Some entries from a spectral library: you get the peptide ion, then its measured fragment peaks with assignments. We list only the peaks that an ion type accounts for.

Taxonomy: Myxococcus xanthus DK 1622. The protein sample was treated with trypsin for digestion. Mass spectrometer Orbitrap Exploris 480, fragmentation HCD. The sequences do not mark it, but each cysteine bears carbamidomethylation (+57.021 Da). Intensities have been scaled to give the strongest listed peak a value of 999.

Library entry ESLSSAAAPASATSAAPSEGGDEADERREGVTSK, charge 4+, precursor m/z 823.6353
256.129 / 46 <PAS internal>
312.156 / 111 <b3-H2O>
327.168 / 42 <APAS internal>
330.166 / 34 <b3>
399.189 / 86 <b4-H2O>
417.200 / 31 <b4>
428.215 / 61 <PASAT internal>
486.221 / 29 <b5-H2O>
531.289 / 29 <y9++>
557.258 / 61 <b6-H2O>
575.269 / 29 <b6>
628.294 / 90 <b7-H2O>
640.298 / 251 <y18+++>
646.306 / 57 <b7>
663.977 / 67 <y19+++>
688.842 / 49 <y12++>
699.333 / 121 <b8-H2O>
717.340 / 118 <b8>
803.377 / 51 <y15++>
859.068 / 357 <y26+++>
867.904 / 28 <y16++>
882.749 / 110 <y27+++>
911.417 / 63 <y17++>
950.935 / 56 <y18-H2O++>
959.942 / 999 <y18++>
986.447 / 43 <b31+++>
995.461 / 313 <y19++>
1030.982 / 228 <y20++>
1074.501 / 258 <y21++>
1125.024 / 236 <y22++>
1160.540 / 76 <y23++>
1204.054 / 103 <y24++>
1239.566 / 37 <y25++>
1279.108 / 32 <y26-H2O++>
1288.102 / 167 <y26++>
Chance of being right: 0.99

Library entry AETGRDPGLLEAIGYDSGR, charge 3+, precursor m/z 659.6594
314.171 / 134 <LEA internal>
319.172 / 160 <y3>
384.188 / 49 <y7++>
434.198 / 87 <y4>
440.217 / 53 <b9-H2O++>
449.226 / 105 <b9++>
505.768 / 126 <b10++>
561.278 / 58 <b11-H2O++>
570.287 / 252 <b11++>
597.260 / 207 <y5>
605.806 / 122 <b12++>
630.276 / 52 <b6>
654.283 / 999 <y6>
767.367 / 303 <y7>
784.350 / 62 <b8>
838.406 / 261 <y8>
888.954 / 54 <y17++>
897.443 / 386 <b9>
967.445 / 182 <y9>
1010.524 / 147 <b10>
1139.576 / 86 <b11>
1210.605 / 181 <b12>
Chance of being right: 0.99